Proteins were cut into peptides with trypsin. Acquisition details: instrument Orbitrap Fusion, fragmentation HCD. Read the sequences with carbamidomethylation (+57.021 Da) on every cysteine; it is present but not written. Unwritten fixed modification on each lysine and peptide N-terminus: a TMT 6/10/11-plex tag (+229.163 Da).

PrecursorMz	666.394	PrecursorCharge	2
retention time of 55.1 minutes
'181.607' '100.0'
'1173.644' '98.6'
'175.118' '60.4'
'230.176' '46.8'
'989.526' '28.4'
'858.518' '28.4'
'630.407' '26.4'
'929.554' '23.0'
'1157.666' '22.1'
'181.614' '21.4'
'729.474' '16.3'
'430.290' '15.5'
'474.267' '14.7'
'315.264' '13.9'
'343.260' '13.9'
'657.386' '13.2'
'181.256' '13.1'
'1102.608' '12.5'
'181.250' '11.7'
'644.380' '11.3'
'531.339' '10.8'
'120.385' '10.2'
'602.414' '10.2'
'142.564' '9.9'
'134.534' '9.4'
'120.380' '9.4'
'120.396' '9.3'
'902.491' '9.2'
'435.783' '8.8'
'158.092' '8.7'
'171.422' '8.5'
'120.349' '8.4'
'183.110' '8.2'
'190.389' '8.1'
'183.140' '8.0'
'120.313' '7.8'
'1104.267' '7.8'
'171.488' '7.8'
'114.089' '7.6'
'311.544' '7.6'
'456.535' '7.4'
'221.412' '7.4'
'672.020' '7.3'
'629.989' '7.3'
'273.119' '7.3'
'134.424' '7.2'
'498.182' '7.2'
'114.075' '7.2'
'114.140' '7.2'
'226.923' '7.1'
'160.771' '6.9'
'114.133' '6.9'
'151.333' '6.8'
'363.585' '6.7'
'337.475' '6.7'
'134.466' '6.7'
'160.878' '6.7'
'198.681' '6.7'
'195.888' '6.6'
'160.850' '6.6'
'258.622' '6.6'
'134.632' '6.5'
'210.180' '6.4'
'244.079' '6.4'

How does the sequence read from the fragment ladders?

The precursor sits at m/z 666.394 with charge 2+, so the neutral mass is 1330.773 Da.

y series read C-terminus first; origin at water plus a proton (19.018):
y1 175.118: +156.100 = R
y? 474.267: +299.149 = maybe L/I + W; order not shown
y? 902.491: +428.224 = a gap of unknown composition
y? 989.526: +87.035 = S
Delta mass, final y ion to intact peptide (MH+): 342.25 = L/I with the terminal +229.16

b fragments, read from the N-terminus, starting with one proton (1.007):
b1 343.260: +342.253 = L/I with the terminal +229.16
b2 430.290: +87.030 = S
b3 531.339: +101.049 = T
b4 630.407: +99.068 = V
b5 729.474: +99.067 = V
b6 858.518: +129.044 = E
b7 929.554: +71.036 = A
b9 1157.666: +228.112 = maybe D + L/I, or E + V, or M + P; order not shown
From: last b ion; to: whole peptide (MH+ - H2O); difference: 156.10 = R

From these steps alone: LSTVVEA[gap 228.112]R. L = Leu or Ile.

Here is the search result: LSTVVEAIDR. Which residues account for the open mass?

- ID: calculated 228.111, observed 228.112
Its calculated mass is 1330.766 Da, and the precursor gives 1330.773.

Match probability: 0.99
Peak assignments: 175.118 [y1]; 474.267 [y4]; 902.491 [y8]; 989.526 [y9]; 343.260 [b1]; 430.290 [b2]; 531.339 [b3]; 630.407 [b4]; 729.474 [b5]; 858.518 [b6]; 929.554 [b7]; 1157.666 [b9]; 158.092 [y1-NH3]; 273.119 [y2-NH3]; 315.264 [a1]; 602.414 [a4]; 657.386 [precursor-H2O++]